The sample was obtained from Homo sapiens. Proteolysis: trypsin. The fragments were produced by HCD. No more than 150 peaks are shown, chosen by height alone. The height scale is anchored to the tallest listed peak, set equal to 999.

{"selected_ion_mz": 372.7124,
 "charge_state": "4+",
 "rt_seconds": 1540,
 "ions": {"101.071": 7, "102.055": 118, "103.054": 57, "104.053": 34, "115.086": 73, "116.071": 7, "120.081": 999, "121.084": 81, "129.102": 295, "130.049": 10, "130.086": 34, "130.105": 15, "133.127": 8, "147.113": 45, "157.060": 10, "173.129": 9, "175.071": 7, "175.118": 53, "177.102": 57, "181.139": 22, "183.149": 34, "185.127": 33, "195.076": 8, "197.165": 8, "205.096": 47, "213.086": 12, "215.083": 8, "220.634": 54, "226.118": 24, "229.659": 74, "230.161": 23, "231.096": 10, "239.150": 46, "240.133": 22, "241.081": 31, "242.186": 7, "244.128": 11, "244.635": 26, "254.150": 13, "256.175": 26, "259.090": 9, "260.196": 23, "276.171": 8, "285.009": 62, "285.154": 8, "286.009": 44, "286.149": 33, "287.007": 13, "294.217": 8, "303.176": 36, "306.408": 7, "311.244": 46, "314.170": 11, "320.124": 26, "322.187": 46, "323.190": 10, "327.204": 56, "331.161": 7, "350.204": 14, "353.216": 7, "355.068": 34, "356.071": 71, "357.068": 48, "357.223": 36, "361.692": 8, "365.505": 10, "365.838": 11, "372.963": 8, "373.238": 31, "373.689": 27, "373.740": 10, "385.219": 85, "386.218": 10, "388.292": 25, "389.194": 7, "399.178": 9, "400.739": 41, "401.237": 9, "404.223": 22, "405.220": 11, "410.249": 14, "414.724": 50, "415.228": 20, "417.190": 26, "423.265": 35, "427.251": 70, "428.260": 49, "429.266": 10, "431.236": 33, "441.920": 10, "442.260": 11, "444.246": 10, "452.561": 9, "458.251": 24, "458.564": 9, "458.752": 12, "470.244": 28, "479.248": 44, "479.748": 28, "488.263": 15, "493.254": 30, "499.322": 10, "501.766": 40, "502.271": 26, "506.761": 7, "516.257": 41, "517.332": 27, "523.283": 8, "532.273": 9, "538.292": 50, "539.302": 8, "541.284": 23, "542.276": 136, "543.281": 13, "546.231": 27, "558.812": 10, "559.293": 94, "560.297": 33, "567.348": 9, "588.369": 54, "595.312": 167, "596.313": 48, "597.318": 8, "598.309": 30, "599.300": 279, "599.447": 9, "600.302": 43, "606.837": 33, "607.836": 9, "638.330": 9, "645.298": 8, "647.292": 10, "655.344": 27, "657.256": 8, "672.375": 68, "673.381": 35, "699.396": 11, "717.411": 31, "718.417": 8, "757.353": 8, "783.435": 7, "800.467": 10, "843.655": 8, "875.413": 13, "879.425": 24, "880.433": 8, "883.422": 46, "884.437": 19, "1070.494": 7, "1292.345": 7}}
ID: FKPLSDKIQQQR [99%]
Elemental formula: C66H110N20O19
Intensity explained: 32%
Backbone bonds with an ion: 9 of 11
Source protein: Replication factor C subunit 4 (RFC4, P35249)
Annotation: 120.081 = imm(F); 559.293 = y4; 121.084 = imm(F) isotope; 672.375 = y5; 175.118 = y1; 400.739 = y6++; 501.766 = y8++; 303.176 = y2; 673.381 = y5 isotope; 431.236 = y3; 606.837 = y10++; 286.149 = y2-NH3; 560.297 = y4 isotope; 493.254 = y8-NH3++; 655.344 = y5-NH3; 502.271 = y8++ isotope; 458.251 = y7++; 541.284 = y4-H2O; 458.752 = y7++ isotope; 444.246 = int(LSDK); 800.467 = y6; 401.237 = y6++ isotope; 276.171 = b2; 331.161 = int(SDK); 783.435 = y6-NH3; 101.071 = imm(Q)
Likely co-fragmented peptide: VREMEEEAEKLK, 4+, precursor 373.44. Ions: 147.113 = y1; 256.175 = b2; 260.196 = y2; 385.219 = b3; 388.292 = y3; 516.257 = b4; 517.332 = y4; 588.369 = y5; 645.298 = b5; 717.411 = y6